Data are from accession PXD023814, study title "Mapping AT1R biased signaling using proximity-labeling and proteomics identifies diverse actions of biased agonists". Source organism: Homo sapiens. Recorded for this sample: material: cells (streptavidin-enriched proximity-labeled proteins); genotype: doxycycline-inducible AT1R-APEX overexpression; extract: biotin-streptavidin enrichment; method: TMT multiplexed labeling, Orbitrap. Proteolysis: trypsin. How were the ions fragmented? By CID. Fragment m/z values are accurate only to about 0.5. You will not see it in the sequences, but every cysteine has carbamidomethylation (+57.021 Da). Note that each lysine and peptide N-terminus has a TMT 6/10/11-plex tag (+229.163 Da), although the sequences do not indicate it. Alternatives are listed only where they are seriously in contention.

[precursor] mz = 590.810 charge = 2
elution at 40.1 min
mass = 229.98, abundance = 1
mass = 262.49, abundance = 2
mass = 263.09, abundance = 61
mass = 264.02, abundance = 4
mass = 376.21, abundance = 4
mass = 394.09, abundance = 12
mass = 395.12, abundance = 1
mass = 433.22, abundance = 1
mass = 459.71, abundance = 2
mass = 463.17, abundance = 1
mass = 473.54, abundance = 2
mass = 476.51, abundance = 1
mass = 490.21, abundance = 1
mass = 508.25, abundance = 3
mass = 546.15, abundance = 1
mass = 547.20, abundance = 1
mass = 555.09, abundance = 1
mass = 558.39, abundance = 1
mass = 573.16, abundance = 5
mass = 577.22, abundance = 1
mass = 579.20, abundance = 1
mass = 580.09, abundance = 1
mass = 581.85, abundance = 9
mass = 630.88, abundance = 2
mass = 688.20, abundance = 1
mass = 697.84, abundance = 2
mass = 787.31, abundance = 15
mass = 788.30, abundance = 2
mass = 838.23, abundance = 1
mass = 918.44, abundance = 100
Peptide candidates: {"EELSVMPF": "98%"}
Molecular formula: C51[13C]4H86N9[15N]O16S
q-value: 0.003
From protein: High affinity cAMP-specific and IBMX-insensitive 3',5'-cyclic phosphodiesterase 8A (PDE8A, O60658)
Taxon: Homo sapiens
Specificity: one end was not made by the enzyme
Residues whose order the peaks leave open: E1-V5, P7-F8
Assignments:
mass = 229.98, abundance = 1, id = unknown
mass = 262.49, abundance = 2, id = unknown
mass = 263.09, abundance = 61, id = y2+
mass = 264.02, abundance = 4, id = unknown
mass = 376.21, abundance = 4, id = y3-H2O+
mass = 394.09, abundance = 12, id = y3+
mass = 395.12, abundance = 1, id = y3+ 13C
mass = 433.22, abundance = 1, id = unknown
mass = 459.71, abundance = 2, id = unknown
mass = 463.17, abundance = 1, id = unknown
mass = 473.54, abundance = 2, id = unknown
mass = 476.51, abundance = 1, id = unknown
mass = 490.21, abundance = 1, id = unknown
mass = 508.25, abundance = 3, id = unknown
mass = 546.15, abundance = 1, id = unknown
mass = 547.20, abundance = 1, id = unknown
mass = 555.09, abundance = 1, id = unknown
mass = 558.39, abundance = 1, id = unknown
mass = 573.16, abundance = 5, id = a3+
mass = 577.22, abundance = 1, id = unknown
mass = 579.20, abundance = 1, id = unknown
mass = 580.09, abundance = 1, id = unknown
mass = 581.85, abundance = 9, id = precursor-H2O++
mass = 630.88, abundance = 2, id = unknown
mass = 688.20, abundance = 1, id = unknown
mass = 697.84, abundance = 2, id = unknown
mass = 787.31, abundance = 15, id = b5+
mass = 788.30, abundance = 2, id = b5+ 13C
mass = 838.23, abundance = 1, id = unknown
mass = 918.44, abundance = 100, id = b6+